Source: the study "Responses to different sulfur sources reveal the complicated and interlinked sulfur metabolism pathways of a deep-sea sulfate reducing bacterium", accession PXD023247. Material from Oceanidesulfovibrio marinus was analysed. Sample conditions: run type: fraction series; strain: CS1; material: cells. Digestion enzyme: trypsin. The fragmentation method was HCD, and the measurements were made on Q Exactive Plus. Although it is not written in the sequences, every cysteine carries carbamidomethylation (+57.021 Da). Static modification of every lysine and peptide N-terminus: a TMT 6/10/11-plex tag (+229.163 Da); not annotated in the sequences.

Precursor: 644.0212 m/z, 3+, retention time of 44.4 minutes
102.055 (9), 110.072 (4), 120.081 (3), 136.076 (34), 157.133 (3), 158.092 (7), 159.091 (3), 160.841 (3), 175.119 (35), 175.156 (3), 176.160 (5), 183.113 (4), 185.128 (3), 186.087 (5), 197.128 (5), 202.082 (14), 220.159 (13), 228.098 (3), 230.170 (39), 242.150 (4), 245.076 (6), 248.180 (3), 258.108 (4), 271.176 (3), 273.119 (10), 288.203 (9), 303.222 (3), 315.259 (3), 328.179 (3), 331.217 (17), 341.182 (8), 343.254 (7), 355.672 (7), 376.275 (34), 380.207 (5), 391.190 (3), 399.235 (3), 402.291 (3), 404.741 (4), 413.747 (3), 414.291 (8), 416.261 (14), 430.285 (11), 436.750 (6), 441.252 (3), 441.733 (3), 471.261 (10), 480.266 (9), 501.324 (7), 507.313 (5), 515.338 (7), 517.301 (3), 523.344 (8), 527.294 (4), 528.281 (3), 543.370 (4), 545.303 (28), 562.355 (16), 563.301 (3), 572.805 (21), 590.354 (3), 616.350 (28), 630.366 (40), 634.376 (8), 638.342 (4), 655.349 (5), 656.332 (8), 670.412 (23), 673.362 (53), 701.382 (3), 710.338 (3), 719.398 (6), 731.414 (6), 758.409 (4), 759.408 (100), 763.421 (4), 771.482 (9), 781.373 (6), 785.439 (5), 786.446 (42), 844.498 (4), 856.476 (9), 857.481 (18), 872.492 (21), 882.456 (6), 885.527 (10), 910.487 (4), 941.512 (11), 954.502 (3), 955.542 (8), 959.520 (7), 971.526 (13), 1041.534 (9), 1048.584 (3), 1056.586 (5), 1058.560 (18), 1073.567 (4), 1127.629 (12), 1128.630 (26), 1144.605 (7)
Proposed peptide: LATDEISNALQEQIR
Conf.: 0.99
Close rivals: -
Formula: C79[13C]4H141N22[15N]O29; Share of listed intensity explained: 57%; Species: Oceanidesulfovibrio marinus; Order not fixed by the main ion series: none
Ions assigned: 102.055 [Imm-E]; 157.133 [int. AL-CO]; 158.092 [y_1-NH3]; 175.119 [y_1]; 185.128 [int. AL]; 186.087 [int. NA]; 202.082 [int. SN]; 230.170 [tag ion]; 242.150 [int. LQ]; 245.076 [int. DE]; 258.108 [int. QE]; 271.176 [y_2-NH3]; 273.119 [int. SNA]; 288.203 [y_2]; 315.259 [a_1]; 328.179 [y_5-H2O(2+)]; 343.254 [b_1]; 399.235 [y_3-NH3]; 414.291 [b_2]; 416.261 [y_3]; 515.338 [b_3]; 527.294 [y_4-H2O]; 528.281 [y_4-NH3]; 545.303 [y_4]; 630.366 [b_4]; 638.342 [precursor-NH3(3+)]; 655.349 [y_5-H2O]; 656.332 [y_5-NH3]; 673.362 [y_5]; 731.414 [a_5]; 759.408 [b_5]; 786.446 [y_6]; 844.498 [a_6]; 857.481 [y_7]; 872.492 [b_6]; 941.512 [b_7-H2O]; 954.502 [y_8-NH3]; 959.520 [b_7]; 971.526 [y_8]; 1041.534 [y_9-NH3]; 1058.560 [y_9]; 1073.567 [b_8]; 1144.605 [b_9]